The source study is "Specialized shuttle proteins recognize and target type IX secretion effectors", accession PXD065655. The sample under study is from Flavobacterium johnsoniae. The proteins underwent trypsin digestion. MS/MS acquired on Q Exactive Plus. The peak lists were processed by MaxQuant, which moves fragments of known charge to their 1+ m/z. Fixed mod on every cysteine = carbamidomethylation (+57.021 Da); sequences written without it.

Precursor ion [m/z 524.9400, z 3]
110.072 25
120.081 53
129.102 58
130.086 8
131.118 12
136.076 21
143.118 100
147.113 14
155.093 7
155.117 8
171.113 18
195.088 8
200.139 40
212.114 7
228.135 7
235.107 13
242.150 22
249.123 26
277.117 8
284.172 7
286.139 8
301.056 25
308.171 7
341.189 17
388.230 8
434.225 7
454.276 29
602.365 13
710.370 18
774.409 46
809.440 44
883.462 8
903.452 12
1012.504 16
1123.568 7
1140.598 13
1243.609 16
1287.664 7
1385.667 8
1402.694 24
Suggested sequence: unknown